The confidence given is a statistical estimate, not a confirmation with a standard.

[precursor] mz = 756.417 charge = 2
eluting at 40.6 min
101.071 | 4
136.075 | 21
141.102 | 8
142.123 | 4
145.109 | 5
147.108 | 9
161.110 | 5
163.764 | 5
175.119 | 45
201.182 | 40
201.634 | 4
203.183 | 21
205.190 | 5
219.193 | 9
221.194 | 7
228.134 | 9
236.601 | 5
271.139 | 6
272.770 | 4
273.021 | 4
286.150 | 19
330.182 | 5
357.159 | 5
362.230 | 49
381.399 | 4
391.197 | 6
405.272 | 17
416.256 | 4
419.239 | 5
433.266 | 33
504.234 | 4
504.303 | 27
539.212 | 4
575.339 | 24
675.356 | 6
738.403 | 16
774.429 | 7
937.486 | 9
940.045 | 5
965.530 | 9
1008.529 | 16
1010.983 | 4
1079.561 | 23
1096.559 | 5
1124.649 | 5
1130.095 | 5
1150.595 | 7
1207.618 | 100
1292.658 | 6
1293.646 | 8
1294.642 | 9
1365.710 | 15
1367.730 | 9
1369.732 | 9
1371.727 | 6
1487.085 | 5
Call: [iTRAQ8plex]-GAAAYVQMIQR
Probability correct: 0.99
PTMs: an iTRAQ 8-plex tag on the N-terminus | Calculated mass: 1510.8233 Da | Intensity explained: 50% | Precursor neutral mass: 1510.819 Da
Annotated peaks: 362.23 is b1, 175.12 is y1, 433.27 is b2, 504.30 is b3, 575.34 is b4, 1079.56 is y9, 136.08 is imm. Y, 286.15 is y2-NH3, 405.27 is a2, 738.40 is b5, 1008.53 is y8, 965.53 is b7, 228.13 is int. VQ, 937.49 is y7, 1150.60 is y10, 774.43 is y6, 391.20 is int. YVQ, 675.36 is y5, 1096.56 is b8, 416.26 is y3, 101.07 is imm. Q

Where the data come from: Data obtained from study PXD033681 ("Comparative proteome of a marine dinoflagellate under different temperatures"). The sample was taken from Prorocentrum donghaiense. Experimental condition: material: cells; medium: K medium in filtered seawater (30 psu); itraq mix: 19, 22, 25 and 28 °C, two biological replicates each. enzyme=trypsin. How were the spectra acquired? On Q Exactive, using HCD.